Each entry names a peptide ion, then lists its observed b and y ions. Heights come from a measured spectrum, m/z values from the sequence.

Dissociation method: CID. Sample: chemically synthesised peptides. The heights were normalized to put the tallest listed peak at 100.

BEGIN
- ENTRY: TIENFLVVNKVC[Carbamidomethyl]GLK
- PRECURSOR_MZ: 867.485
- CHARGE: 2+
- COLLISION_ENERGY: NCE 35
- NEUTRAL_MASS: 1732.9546
Ion m/z;I;ion
260.197;1;y2+
317.218;10;y3+
344.182;3;b3+
458.225;8;b4+
459.266;7;y8++
477.249;24;y4+
508.800;1;y9++
565.342;3;y10++
576.317;19;y5+
605.293;17;b5+
629.364;2;b11++
638.876;9;y11++
695.897;23;y12++
704.412;17;y6+
709.379;2;b12++
718.377;16;b6+
737.890;3;b13++
760.419;66;y13++
794.432;6;b14++
817.445;16;b7+
818.455;67;y7+
916.514;5;b8+
917.524;100;y8+
1016.592;85;y9+
1030.557;2;b9+
1129.676;63;y10+
1158.652;2;b10+
1257.720;18;b11+
1276.745;14;y11+
1390.787;8;y12+
1417.751;6;b12+
1474.772;2;b13+
1519.830;8;y13+
1587.856;6;b14+
END

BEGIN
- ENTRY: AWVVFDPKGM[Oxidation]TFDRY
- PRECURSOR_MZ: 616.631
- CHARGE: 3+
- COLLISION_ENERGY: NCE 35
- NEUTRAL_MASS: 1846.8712
Ion m/z;I;ion
258.124;26;b2+
357.192;20;b3+
456.261;11;b4+
517.242;1;y8++
565.769;21;y9++
603.329;5;b5+
623.282;4;y10++
624.808;2;b11++
696.816;72;y11++
698.342;17;b12++
718.356;5;b6+
746.350;100;y12++
795.885;60;y13++
833.906;2;b14++
END

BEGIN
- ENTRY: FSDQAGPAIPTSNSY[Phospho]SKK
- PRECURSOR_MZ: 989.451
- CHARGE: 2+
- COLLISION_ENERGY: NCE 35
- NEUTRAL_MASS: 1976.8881
Ion m/z;I;ion
478.193;1;b4+
546.242;1;y9++
549.230;2;b5+
605.269;1;y4+
606.252;1;b6+
686.829;1;y12++
692.302;2;y5+
715.340;3;y13++
750.858;2;y14++
774.342;4;b8+
806.344;18;y6+
814.888;1;y15++
872.401;5;y16++
887.426;23;b9+
893.376;4;y7+
916.399;1;b17++
994.424;1;y8+
1085.526;1;b11+
1091.477;100;y9+
1204.561;10;y10+
1275.598;2;y11+
1372.651;13;y12+
1373.633;4;b14+
1429.672;13;y13+
1500.709;4;y14+
END

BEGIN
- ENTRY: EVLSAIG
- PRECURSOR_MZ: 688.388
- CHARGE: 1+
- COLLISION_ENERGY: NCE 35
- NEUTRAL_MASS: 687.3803
Ion m/z;I;ion
342.202;2;b3+
347.193;3;y4+
429.234;2;b4+
460.277;4;y5+
500.271;32;b5+
613.356;100;b6+
END

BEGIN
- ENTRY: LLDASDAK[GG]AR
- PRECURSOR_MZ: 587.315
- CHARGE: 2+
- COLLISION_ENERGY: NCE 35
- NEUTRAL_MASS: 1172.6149
Ion m/z;I;ion
175.119;3;y1+
227.175;22;b2+
246.156;17;y2+
342.202;30;b3+
381.199;10;y6++
413.239;15;b4+
416.717;4;y7++
464.740;2;b8++
474.231;73;y8++
488.294;30;y3+
500.271;8;b5+
530.773;40;y9++
559.331;50;y4+
615.298;18;b6+
674.358;51;y5+
686.336;10;b7+
761.390;84;y6+
832.427;38;y7+
928.473;19;b8+
947.454;100;y8+
999.511;10;b9+
1060.538;2;y9+
END

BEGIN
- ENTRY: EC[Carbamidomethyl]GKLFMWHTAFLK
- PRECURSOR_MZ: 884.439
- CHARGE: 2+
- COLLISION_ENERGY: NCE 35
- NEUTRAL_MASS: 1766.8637
Ion m/z;I;ion
290.081;2;b2+
407.265;7;y3+
475.197;17;b4+
478.302;7;y4+
579.350;17;y5+
588.281;11;b5+
681.310;4;b11++
711.392;4;y11++
716.409;26;y6+
735.349;11;b6+
739.902;15;y12++
754.844;9;b12++
811.386;33;b13++
819.918;52;y13++
866.390;100;b7+
902.488;28;y7+
1033.529;33;y8+
1052.469;9;b8+
1180.597;52;y9+
1189.528;9;b9+
1290.576;4;b10+
1293.681;48;y10+
1361.613;4;b11+
1421.776;2;y11+
1478.798;2;y12+
1508.681;7;b12+
1621.765;4;b13+
END

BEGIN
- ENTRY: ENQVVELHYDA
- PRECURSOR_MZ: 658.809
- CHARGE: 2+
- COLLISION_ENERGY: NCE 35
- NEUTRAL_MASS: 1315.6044
Ion m/z;I;ion
244.093;3;b2+
368.145;5;y3+
372.151;9;b3+
423.703;1;y7++
471.220;14;b4+
475.241;1;b8++
505.204;31;y4+
537.267;8;y9++
556.772;3;b9++
570.288;19;b5+
594.288;5;y10++
614.286;30;b10++
618.288;33;y5+
699.331;6;b6+
747.331;100;y6+
812.415;8;b7+
846.399;74;y7+
945.468;22;y8+
949.474;5;b8+
1073.526;6;y9+
1112.537;3;b9+
END

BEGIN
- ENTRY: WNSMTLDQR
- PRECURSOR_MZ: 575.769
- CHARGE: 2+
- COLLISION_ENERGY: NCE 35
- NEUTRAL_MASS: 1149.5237
Ion m/z;I;ion
175.119;7;y1+
301.130;41;b2+
303.178;51;y2+
316.672;1;y5++
382.192;2;y6++
388.162;10;b3+
418.204;20;y3+
425.708;4;y7++
482.729;3;y8++
519.202;16;b4+
531.289;29;y4+
620.250;4;b5+
632.336;42;y5+
733.334;7;b6+
763.377;22;y6+
848.361;28;b7+
850.409;100;y7+
964.452;8;y8+
976.419;13;b8+
END

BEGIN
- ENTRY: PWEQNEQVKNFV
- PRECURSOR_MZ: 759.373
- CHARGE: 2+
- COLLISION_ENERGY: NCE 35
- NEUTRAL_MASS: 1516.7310
Ion m/z;I;ion
265.155;4;y2+
284.139;18;b2+
379.198;5;y3+
413.182;16;b3+
489.256;11;y8++
507.293;50;y4+
541.241;16;b4+
553.285;2;y9++
570.278;5;b9++
606.361;17;y5+
617.807;5;y10++
627.299;35;b10++
655.283;9;b5+
700.833;100;b11++
710.846;10;y11++
734.420;10;y6+
784.326;18;b6+
863.462;8;y7+
912.385;22;b7+
977.505;17;y8+
1011.453;67;b8+
1105.564;11;y9+
1139.548;31;b9+
1234.606;24;y10+
1253.591;4;b10+
1420.686;2;y11+
END

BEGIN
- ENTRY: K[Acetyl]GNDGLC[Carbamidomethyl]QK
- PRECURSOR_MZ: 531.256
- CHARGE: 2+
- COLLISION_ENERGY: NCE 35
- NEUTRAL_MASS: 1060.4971
Ion m/z;I;ion
228.134;22;b2+
229.106;2;b4++
257.616;8;b5++
275.171;16;y2+
303.157;1;y5++
314.158;1;b6++
342.177;28;b3+
360.671;2;y6++
394.174;2;b7++
417.692;14;y7++
435.202;79;y3+
446.203;2;y8++
457.204;79;b4+
458.203;16;b8++
514.226;23;b5+
548.286;15;y4+
605.308;100;y5+
627.310;15;b6+
720.334;45;y6+
787.340;12;b7+
834.377;55;y7+
891.399;37;y8+
915.399;14;b8+
END

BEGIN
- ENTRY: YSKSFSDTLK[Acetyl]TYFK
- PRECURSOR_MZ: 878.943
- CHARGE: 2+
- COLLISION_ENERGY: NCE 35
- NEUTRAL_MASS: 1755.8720
Ion m/z;I;ion
294.181;9;y2+
379.198;7;b3+
408.182;2;b7++
457.245;28;y3+
458.706;11;b8++
466.230;26;b4+
515.248;3;b9++
558.292;52;y4+
600.301;3;b10++
613.298;16;b5+
646.332;5;y10++
650.825;1;b11++
689.848;67;y11++
700.330;12;b6+
728.398;37;y5+
732.356;14;b12++
753.896;91;y12++
797.412;49;y13++
805.891;22;b13++
815.357;63;b7+
841.482;30;y6+
916.405;4;b8+
942.529;56;y7+
1029.489;20;b9+
1057.556;21;y8+
1144.589;74;y9+
1199.594;38;b10+
1291.657;53;y10+
1300.642;22;b11+
1378.689;100;y11+
1463.705;20;b12+
1506.784;2;y12+
1593.816;2;y13+
1610.774;14;b13+
END